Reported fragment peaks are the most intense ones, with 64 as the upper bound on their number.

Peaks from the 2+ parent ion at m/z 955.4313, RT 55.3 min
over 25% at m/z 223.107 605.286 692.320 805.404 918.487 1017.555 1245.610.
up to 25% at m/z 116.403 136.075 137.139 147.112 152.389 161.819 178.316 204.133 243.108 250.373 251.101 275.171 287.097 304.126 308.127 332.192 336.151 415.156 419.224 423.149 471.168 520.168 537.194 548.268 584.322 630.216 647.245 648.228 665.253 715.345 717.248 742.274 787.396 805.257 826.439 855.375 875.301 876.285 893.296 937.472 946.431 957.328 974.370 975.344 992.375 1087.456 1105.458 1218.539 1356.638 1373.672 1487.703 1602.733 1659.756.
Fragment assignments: 147.112 = y1, 204.133 = y2, 275.171 = y3, 332.192 = y4, 419.224 = y5, 548.268 = y6, 605.286 = y7, 692.320 = y8, 805.404 = y9, 918.487 = y10, 1017.555 = y11, 1245.610 = y12, 1373.672 = y13, 1487.703 = y14, 1602.733 = y15, 1659.756 = y16, 251.101 = b2, 308.127 = b3, 423.149 = b4, 537.194 = b5, 665.253 = b6, 893.296 = b7, 992.375 = b8, 1105.458 = b9, 1218.539 = b10, 787.396 = y9-H2O, 1356.638 = y13-NH3, 520.168 = b5-NH3, 647.245 = b6-H2O, 648.228 = b6-NH3, 875.301 = b7-H2O, 876.285 = b7-NH3, 974.370 = b8-H2O, 975.344 = b8-NH3, 1087.456 = b9-H2O, 223.107 = a2, 946.431 = p-H2O++, 243.108 = internal-NQ, 287.097 = internal-GDN, 415.156 = internal-GDNQ, 471.168 = internal-NQC[+125.0477], 136.075 = imm Y
Sequences that fit: {"SYGDNQC[+125.0477]VIISGESGAGK": 0.99}
Mods: N-ethylmaleimide on C7
Formula: C79H124N22O31S
Explained intensity: 88%
Backbone bonds with an ion: 16 of 17
Order not shown by the fragments: S1-Y2

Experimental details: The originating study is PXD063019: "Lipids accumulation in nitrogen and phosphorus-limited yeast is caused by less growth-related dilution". The study covers Yarrowia lipolytica and Rhodotorula toruloides. The sample: strain: IFO0880; material: cells; method: label-free data-dependent acquisition, Orbitrap Fusion Lumos. Proteins were cut into peptides with trypsin. Peptides were fragmented with HCD.